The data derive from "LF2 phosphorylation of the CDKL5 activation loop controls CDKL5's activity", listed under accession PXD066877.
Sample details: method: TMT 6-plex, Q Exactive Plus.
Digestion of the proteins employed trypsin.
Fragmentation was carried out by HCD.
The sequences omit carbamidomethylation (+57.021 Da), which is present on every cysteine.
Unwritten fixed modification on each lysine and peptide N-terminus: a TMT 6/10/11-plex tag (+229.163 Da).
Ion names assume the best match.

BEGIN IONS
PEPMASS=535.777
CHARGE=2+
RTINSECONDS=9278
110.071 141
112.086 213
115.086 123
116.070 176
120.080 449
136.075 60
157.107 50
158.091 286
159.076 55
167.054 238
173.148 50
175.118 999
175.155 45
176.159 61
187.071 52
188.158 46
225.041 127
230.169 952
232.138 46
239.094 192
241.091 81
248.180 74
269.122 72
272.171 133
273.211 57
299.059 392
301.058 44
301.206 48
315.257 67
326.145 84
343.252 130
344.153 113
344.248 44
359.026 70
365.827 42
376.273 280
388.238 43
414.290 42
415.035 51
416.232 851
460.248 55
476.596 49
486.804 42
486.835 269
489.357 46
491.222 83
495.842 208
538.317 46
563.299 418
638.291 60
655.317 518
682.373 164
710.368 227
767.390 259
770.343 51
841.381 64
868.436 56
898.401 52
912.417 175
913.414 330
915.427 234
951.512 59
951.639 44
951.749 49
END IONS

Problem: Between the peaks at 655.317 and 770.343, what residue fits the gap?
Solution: They sit 115.026 apart, and that matches aspartate (D) (residue mass 115.027).

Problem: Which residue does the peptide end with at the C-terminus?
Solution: Arginine (R).

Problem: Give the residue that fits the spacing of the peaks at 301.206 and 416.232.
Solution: The spacing comes out at 115.026. That corresponds to aspartate (D), residue mass 115.027.

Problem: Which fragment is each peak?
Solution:
- 175.12: y(1)
- 230.17: tag ion
- 416.23: b(2)
- 655.32: y(5)
- 120.08: immonium F
- 563.30: b(3)
- 158.09: y(1)-NH3
- 767.39: b(5)
- 710.37: b(4)
- 112.09: immonium R-NH3
- 682.37: a(4)
- 344.15: y(3)-NH3
- 491.22: y(4)-NH3
- 638.29: y(5)-NH3
- 273.21: a(1)
- 159.08: internal-GE-CO
- 187.07: internal-GE
- 770.34: y(6)
- 157.11: y(1)-H2O
- 301.21: b(1)
- 388.24: a(2)

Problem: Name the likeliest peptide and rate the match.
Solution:
  ADFFGER (confidence 0.99)

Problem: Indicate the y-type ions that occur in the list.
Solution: y1, y5 and y6.